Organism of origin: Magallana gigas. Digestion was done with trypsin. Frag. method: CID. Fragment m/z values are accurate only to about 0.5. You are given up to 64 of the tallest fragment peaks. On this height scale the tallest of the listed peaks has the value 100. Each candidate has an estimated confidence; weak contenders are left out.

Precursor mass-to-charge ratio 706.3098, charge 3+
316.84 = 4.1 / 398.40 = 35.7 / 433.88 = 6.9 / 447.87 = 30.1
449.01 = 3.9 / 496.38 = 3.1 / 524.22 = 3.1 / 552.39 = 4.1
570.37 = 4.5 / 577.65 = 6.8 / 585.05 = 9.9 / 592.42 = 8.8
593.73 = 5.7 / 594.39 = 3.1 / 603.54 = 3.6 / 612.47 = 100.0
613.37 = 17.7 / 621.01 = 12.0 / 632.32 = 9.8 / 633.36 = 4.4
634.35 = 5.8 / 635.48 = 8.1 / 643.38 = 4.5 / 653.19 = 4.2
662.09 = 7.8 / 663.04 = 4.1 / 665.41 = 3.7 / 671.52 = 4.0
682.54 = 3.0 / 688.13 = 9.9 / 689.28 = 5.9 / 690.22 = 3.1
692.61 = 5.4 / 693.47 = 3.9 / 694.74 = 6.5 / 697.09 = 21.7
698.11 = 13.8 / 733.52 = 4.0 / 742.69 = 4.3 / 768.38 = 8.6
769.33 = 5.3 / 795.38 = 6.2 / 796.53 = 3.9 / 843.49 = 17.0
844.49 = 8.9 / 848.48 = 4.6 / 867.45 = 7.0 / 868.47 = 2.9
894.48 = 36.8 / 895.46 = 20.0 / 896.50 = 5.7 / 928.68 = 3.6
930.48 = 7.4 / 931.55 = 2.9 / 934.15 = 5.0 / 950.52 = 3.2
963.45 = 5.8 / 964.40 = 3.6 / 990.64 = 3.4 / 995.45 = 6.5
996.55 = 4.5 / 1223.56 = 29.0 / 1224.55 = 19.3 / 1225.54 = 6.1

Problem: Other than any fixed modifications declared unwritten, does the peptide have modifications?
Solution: No.

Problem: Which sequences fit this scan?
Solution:
1) HLDEHYVPYDDVNEESR - high

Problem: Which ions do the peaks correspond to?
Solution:
* 398.40 = b6^2
* 447.87 = b7^2
* 496.38 = b8^2
* 585.05 = y14^3
* 612.47 = y10^2
* 632.32 = b5
* 633.36 = b5 isotope
* 634.35 = y5
* 635.48 = b10^2
* 795.38 = b6
* 796.53 = b6 isotope
* 848.48 = y7
* 894.48 = b7
* 895.46 = b7 isotope
* 934.15 = y15^2
* 963.45 = y8
* 964.40 = y8 isotope
* 990.64 = y16^2
* 1223.56 = y10
* 1224.55 = y10 isotope

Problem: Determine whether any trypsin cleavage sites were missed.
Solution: It has none.

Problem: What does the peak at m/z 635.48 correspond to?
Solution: The m/z 635.48 peak is b10^2, meaning the first 10 residues (HLDEHYVPYD), charge 2+.

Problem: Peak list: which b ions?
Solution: b5, b6, b7, b8 and b10.

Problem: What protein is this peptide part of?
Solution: CWH43-like N-terminal domain-containing protein (A0A8W8NL92), residues 272 to 288; the same sequence is also encoded elsewhere (other genes: 2).